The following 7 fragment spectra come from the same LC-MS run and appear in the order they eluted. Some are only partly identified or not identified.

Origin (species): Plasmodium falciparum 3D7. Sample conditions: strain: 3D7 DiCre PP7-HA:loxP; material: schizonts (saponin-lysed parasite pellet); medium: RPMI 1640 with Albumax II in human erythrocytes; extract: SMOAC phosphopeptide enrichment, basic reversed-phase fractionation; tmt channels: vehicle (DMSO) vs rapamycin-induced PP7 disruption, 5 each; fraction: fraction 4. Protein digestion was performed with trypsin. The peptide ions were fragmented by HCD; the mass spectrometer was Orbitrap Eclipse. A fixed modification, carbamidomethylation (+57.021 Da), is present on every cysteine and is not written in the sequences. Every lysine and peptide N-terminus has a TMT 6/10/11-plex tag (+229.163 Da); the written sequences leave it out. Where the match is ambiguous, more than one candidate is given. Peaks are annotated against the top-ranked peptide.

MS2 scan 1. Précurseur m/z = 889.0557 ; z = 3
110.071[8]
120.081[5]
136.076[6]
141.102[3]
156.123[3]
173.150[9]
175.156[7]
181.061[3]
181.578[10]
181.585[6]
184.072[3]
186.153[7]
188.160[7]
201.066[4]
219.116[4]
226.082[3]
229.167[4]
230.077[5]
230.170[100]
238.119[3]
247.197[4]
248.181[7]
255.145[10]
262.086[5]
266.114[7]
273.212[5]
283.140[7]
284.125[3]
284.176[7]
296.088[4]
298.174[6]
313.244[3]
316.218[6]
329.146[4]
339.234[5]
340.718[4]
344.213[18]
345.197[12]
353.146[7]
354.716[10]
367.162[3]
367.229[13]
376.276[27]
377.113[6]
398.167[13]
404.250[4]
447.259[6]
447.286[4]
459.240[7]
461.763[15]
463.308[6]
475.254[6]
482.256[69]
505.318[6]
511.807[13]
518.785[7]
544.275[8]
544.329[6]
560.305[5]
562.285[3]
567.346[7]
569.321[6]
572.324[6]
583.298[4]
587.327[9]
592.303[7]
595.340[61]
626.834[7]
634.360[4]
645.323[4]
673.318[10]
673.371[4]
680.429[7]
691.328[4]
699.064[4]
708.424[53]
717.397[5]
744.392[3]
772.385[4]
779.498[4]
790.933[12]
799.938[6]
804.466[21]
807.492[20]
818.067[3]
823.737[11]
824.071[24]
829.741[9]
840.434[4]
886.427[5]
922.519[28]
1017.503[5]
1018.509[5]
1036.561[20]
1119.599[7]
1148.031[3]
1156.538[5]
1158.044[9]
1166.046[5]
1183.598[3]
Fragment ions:
y1 +K 376.276
y3^2+ +CK 447.286
y4^2+ +E 511.807
y5^2+ +D 569.321
y6^2+ +D 626.834
b1 +N 344.213
b2 +M 475.254
b3-98 544.275
b4-98 673.318
b5-98 772.385
b6-98 886.427
a1 316.218
a2 447.259
immonium F 120.081
cleaved tag 230.170
Likeliest peptide: NMS(+79.97)EVNFS(+79.97)DDDECKK
How sure: probable

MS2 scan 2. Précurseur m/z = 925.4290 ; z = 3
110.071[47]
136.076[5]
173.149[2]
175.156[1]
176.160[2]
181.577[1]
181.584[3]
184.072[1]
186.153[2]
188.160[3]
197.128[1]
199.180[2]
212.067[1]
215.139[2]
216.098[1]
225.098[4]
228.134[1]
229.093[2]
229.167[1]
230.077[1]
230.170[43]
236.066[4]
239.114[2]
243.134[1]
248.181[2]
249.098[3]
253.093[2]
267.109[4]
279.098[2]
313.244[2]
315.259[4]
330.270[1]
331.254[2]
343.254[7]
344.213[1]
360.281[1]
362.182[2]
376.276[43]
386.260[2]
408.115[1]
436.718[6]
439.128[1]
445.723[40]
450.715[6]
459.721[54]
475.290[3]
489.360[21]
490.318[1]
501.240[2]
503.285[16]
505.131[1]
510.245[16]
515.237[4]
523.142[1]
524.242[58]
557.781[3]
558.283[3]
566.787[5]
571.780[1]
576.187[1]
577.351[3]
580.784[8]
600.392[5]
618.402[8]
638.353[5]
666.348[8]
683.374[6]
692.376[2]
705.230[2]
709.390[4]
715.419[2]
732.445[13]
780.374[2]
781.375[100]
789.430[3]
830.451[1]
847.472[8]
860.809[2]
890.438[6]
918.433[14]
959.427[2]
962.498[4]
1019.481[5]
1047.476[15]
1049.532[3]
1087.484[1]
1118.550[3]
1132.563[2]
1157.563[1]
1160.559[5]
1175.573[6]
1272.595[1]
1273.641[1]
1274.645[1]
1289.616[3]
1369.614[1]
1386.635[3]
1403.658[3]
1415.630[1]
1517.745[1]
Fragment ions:
y1 +K 376.276
y2 +I 489.360
y3 +E 618.402
y4 +N 732.445
y5 +D 847.472
y6 +D 962.498
y7 +S 1049.532
b1 +L 343.254
b2 +C 503.285
b3 +Y 666.348
b4 +D 781.375
b5 +H 918.433
b5^2+ 459.721
b6 +E 1047.476
b6^2+ 524.242
b7 +I 1160.559
b7^2+ 580.784
b8 +I 1273.641
y3-18 600.392
y4-17 715.419
y5-17 830.451
y8-98 1118.550
y9-98 1175.573
y10-98 1289.616
y11-98 1403.658
b5-18^2+ 450.715
b6-18^2+ 515.237
b7-18^2+ 571.780
a1 315.259
a2 475.290
a3 638.353
a5 890.438
a6 1019.481
a7 1132.563
internal EI-28 215.139
internal DH-28 225.098
internal IN 228.134
internal NN 229.093
internal DN 230.077
internal HE-28 239.114
internal EI 243.134
internal HE-18 249.098
internal DH 253.093
internal HE 267.109
internal YD 279.098
internal CYD 439.128
internal CYDH 576.187
immonium H 110.071
immonium Y 136.076
cleaved tag 230.170
b8 iso1 1274.645
Likeliest peptide: LCYDHEIINNGS(+79.97)SDDNEIK
How sure: probable
Competing matches: LCYDHEIINNGSS(+79.97)DDNEIK (outside chance)

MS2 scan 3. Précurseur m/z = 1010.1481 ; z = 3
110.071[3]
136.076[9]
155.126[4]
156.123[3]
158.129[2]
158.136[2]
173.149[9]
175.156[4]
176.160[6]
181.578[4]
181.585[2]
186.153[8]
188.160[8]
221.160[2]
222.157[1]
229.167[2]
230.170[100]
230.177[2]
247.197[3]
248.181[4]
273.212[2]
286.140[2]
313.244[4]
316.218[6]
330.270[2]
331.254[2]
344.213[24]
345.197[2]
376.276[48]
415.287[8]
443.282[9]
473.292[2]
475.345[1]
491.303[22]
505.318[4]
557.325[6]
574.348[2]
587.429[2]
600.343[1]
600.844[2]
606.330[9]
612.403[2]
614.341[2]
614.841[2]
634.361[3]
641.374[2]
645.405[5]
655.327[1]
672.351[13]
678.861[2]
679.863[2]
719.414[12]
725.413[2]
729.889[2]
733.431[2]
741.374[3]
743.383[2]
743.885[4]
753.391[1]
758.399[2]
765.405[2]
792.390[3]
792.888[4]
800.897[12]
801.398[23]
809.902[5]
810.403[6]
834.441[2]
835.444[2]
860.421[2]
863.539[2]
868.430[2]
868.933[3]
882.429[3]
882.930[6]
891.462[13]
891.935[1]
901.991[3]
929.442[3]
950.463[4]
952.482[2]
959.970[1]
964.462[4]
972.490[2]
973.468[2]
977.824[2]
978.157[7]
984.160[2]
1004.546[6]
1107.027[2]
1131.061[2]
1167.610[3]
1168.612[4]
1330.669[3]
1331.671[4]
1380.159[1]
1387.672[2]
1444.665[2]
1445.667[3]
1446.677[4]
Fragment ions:
y1 +K 376.276
y2 +D 491.303
y3 +D 606.330
y4 +I 719.414
y5 +D 834.441
y6 +G 891.462
y7 +I 1004.546
y8 +Y 1167.610
y9 +Y 1330.669
b1 +N 344.213
b2 +V 443.282
b3 +N 557.325
b4 +D 672.351
y2-18 473.292
b4-17 655.327
b5-98 741.374
b7-98^2+ 614.341
b8-98^2+ 678.861
b9-98^2+ 743.383
b10-98^2+ 800.897
b11-98^2+ 882.429
a1 316.218
a2 415.287
internal IGD 286.140
immonium Y 136.076
cleaved tag 230.170
b7-98^2+ iso1 614.841
y9 iso1 1331.671
Likeliest peptide: NVNDS(+79.97)KEEEDYYIGDIDDK
How sure: secure

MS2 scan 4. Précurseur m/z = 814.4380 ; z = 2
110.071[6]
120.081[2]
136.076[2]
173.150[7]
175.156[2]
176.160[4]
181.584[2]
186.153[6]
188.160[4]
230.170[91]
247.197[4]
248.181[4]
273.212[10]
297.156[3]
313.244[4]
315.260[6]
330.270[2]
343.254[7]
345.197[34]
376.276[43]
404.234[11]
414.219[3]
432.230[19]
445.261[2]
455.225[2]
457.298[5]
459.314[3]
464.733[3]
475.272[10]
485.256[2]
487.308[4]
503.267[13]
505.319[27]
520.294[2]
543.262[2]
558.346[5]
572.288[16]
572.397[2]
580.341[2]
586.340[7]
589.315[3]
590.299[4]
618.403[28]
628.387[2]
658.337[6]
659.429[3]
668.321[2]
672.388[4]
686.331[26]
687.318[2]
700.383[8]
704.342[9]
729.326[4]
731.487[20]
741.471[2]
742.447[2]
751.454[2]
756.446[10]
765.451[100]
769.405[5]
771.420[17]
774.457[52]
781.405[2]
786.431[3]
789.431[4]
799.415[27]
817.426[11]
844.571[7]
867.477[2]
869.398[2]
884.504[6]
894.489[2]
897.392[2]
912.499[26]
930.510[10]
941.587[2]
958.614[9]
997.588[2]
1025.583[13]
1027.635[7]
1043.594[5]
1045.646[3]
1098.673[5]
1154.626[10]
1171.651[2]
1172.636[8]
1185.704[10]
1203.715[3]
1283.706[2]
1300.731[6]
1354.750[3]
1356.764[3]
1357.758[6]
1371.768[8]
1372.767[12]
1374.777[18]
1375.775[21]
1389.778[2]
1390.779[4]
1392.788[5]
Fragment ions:
y1 +K 376.276
y2 +E 505.319
y3 +L 618.403
y4 +L 731.487
y5 +L 844.571
y6 +N 958.614
b1 +D 345.197
b2 +S 432.230
b3 +A 503.267
b6 +S(+79.97)NL 897.392
y2-18 487.308
y6-17 941.587
y7-98 1027.635
y8-98 1098.673
y9-98 1185.704
b2-18 414.219
b3-18 485.256
b4-98 572.288
b5-98 686.331
b6-98 799.415
b7-98 912.499
b8-98 1025.583
b9-98 1154.626
a2 404.234
a3 475.272
a6 869.398
precursor-98^2+ 765.451
cleaved tag 230.170
Likeliest peptide: DSAS(+79.97)NLLLEK
How sure: secure

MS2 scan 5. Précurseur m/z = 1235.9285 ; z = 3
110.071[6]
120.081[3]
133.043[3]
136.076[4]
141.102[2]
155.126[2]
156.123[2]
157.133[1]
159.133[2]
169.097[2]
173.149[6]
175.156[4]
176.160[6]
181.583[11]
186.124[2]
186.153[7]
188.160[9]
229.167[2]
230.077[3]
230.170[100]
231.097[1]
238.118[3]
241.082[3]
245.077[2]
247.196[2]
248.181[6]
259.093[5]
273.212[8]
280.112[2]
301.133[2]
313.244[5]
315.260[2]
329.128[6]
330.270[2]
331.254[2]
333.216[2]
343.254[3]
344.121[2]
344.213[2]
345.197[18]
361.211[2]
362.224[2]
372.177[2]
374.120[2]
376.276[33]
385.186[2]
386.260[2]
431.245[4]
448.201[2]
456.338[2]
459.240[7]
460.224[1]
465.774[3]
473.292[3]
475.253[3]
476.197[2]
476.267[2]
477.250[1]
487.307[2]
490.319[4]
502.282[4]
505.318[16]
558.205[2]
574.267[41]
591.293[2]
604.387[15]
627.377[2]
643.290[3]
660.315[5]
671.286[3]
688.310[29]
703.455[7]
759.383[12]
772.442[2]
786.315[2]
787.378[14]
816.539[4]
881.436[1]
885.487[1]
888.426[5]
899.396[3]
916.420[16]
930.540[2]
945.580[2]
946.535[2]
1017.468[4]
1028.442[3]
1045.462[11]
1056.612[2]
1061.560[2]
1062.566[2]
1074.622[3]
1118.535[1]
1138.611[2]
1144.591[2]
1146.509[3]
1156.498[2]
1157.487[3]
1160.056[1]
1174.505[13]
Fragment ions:
y1 +K 376.276
y2 +E 505.318
y3 +V 604.387
y4 +V 703.455
y5 +L 816.539
y6 +E 945.580
y6^2+ 473.292
y7 +E 1074.622
b1 +D 345.197
b2 +N 459.240
b3 +D 574.267
b4 +N 688.310
b5 +V 787.378
b6 +E 916.420
b7 +E 1045.462
b8 +E 1174.505
y2-18 487.307
y7-18 1056.612
b4-17 671.286
b6-17 899.396
b7-17 1028.442
b8-18 1156.498
b8-17 1157.487
a2 431.245
a4 660.315
a5 759.383
a6 888.426
a7 1017.468
a8 1146.509
internal PA-28 141.102
internal PA 169.097
internal ND 230.077
internal EE-28 231.097
internal EE-18 241.082
internal DE 245.077
internal EE 259.093
internal PAC 329.128
internal NDN 344.121
internal EEL 372.177
internal DEE 374.120
internal PACF 476.197
internal PACFLK 946.535
immonium F 120.081
immonium C(cam) 133.043
cleaved tag 230.170
Likeliest peptide: DNDNVEEEPACFLKDT(+79.97)TDEELVVEK
How sure: uncertain
Competing matches: DNDNVEEEPACFLKDTT(+79.97)DEELVVEK (uncertain)

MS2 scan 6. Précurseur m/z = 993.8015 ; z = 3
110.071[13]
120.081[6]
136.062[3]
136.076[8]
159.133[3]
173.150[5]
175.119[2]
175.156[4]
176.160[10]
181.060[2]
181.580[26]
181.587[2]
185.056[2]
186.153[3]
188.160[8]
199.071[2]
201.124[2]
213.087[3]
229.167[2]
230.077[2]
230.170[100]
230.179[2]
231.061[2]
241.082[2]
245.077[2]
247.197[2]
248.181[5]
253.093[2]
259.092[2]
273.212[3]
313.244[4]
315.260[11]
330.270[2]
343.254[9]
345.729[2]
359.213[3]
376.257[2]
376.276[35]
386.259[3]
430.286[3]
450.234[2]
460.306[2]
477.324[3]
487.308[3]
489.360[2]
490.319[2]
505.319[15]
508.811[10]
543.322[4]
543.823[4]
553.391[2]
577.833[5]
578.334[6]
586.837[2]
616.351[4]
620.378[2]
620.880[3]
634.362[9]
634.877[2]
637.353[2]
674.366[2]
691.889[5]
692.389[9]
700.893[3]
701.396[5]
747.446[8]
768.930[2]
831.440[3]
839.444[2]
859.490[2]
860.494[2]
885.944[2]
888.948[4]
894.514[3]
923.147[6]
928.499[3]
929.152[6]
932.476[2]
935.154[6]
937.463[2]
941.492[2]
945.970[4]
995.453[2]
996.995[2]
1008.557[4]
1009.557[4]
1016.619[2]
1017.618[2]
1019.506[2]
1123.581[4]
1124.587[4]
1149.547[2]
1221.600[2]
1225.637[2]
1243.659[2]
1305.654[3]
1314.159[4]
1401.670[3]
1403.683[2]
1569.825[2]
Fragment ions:
y1 +K 376.276
y2 +E 505.319
y3 +E 634.362
y4 +L 747.446
y5 +F 894.514
y6 +N 1008.557
y7 +D 1123.581
b1 +I 343.254
b2 +S 430.286
b5 +NKD 1016.619
b5^2+ 508.811
y2-18 487.308
y3-18 616.351
b6-98^2+ 543.322
b7-98^2+ 586.837
b9-98^2+ 700.893
a1 315.260
internal SNKD 674.366
immonium F 120.081
immonium Y 136.076
cleaved tag 230.170
b6-98^2+ iso1 543.823
y6 iso1 1009.557
b5 iso1 1017.618
y7 iso1 1124.587
Likeliest peptide: ISNKDS(+79.97)SLDY(+79.97)DDNFLEEK
How sure: favoured
Competing matches: ISNKDSS(+79.97)LDY(+79.97)DDNFLEEK (outside chance); ISNKDS(+79.97)S(+79.97)LDYDDNFLEEK (outside chance)

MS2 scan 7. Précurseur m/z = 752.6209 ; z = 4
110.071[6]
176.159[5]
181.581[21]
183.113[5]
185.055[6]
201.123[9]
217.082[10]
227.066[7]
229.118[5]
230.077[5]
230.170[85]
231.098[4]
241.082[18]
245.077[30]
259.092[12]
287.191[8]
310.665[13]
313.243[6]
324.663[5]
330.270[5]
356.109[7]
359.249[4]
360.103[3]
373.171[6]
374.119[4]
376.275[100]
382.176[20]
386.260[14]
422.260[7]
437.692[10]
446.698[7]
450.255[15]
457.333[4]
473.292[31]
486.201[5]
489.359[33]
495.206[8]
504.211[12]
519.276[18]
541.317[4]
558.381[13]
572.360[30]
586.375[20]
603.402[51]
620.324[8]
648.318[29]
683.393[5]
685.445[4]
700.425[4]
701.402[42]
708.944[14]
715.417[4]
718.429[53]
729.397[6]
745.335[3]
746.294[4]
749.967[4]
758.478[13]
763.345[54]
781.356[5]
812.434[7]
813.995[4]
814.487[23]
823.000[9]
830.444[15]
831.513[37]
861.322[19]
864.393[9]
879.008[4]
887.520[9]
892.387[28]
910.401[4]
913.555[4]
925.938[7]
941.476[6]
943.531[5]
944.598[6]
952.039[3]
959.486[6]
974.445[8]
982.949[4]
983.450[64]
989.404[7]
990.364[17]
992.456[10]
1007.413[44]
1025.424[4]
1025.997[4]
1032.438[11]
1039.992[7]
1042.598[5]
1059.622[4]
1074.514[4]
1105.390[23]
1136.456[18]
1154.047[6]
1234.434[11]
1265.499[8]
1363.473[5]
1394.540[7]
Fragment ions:
y1 +K 376.275
y2 +L 489.359
y3 +N 603.402
y4 +D 718.429
y5 +I 831.513
y6 +I 944.598
y7 +D 1059.622
y8^2+ +K 708.944
y9^2+ +V 758.478
y10^2+ +E 823.000
y11^2+ +E 887.520
y12^2+ +E 952.039
b1 +G 287.191
b2 +Y 450.255
b4 +S(+79.97)E 746.294
b5 +D 861.322
b6 +E 990.364
b7 +D 1105.390
b8 +E 1234.434
b9 +E 1363.473
b13^2+ 1032.438
y1-17 359.249
y3-17 586.375
y4-18 700.425
y4-17 701.402
y5-17 814.487
y7-17 1042.598
y9-17^2+ 749.967
y10-18^2+ 813.995
y11-17^2+ 879.008
y12-17^2+ 943.531
b3-98 519.276
b4-98 648.318
b5-98 763.345
b6-98 892.387
b7-98 1007.413
b8-98 1136.456
b9-98 1265.499
b10-98 1394.540
b12-98^2+ 925.938
b13-98^2+ 983.450
b14-98^2+ 1039.992
b16-98^2+ 1154.047
a2 422.260
internal EV-28 201.123
internal ED-28 217.082
internal ED-18 227.066
internal EV 229.118
internal DN 230.077
internal EE-28 231.098
internal EE-18 241.082
internal ED 245.077
internal EE 259.092
internal EDE-18 356.109
internal DED 360.103
internal EDE 374.119
internal VK 457.333
internal KD 473.292
internal VKD 572.360
internal VKDI 685.445
internal EEVK 715.417
cleaved tag 230.170
Likeliest peptide: GYS(+79.97)EDEDEEEVKDIIDNLK
How sure: secure